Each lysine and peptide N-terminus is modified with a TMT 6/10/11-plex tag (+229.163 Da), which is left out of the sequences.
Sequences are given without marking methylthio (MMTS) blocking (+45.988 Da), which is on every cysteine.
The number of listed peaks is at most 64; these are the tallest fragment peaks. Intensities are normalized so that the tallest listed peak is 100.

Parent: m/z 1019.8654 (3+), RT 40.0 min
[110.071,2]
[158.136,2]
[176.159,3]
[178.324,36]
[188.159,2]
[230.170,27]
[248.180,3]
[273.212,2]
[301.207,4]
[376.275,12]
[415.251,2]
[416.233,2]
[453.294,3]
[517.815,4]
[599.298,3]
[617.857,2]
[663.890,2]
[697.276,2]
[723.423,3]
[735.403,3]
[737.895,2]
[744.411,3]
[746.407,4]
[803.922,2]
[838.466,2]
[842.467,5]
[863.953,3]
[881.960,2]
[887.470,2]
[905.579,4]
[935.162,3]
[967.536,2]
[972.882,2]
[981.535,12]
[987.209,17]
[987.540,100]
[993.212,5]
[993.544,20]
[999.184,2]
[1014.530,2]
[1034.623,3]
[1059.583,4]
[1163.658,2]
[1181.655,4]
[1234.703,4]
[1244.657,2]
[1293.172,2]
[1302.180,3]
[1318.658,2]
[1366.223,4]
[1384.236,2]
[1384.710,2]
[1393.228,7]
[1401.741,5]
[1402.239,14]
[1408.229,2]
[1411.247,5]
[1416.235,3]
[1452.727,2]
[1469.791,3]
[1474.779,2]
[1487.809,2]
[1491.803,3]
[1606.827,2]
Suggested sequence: ANS(ph)NKELGVDQEAEEGKDK
Certainty: near certain, 99%
Chemical formula: C115[13C]16H218N29[15N]4O47P; Monoisotopic mass: 3056.5839 Da; Error: -3.1 ppm; Share of listed intensity explained: 27%; Source protein: Calpain-3 (Capn3, Q64691); Protein positions: 609-627; Species: Mus musculus; Observed mass: 3056.574 Da; Order not fixed by the main ion series: S3-N4, K5-L7, G8-V9, Q11-E12, G16-D18
Peak identities: {"230.170": "cleaved tag", "273.212": "a1", "301.207": "b1", "376.275": "y1", "415.251": "b2", "453.294": "y4^2", "517.815": "y5^2", "617.857": "y7^2", "737.895": "y9-NH3^2", "746.407": "y9^2", "803.922": "y10^2", "881.960": "y12^2", "905.579": "y4", "987.209": "parent-H3PO4^3", "1034.623": "y5", "1163.658": "y6", "1181.655": "y15^2", "1234.703": "y7", "1474.779": "y9-NH3", "1491.803": "y9", "1606.827": "y10"}

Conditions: The sample was taken from Mus musculus. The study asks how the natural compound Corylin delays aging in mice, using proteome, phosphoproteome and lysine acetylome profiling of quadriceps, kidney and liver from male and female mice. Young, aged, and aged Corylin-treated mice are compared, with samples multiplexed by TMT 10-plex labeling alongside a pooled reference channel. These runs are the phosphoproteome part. Conditions of this sample: strain: C57BL/6J; material: quadriceps muscle; extract: TiO2 phosphopeptide enrichment (acetyl-lysine flow-through); sex: female; mixed groups: young, aged, aged + Corylin, pooled reference. The digesting enzyme was trypsin. Which instrument? Orbitrap Fusion Lumos.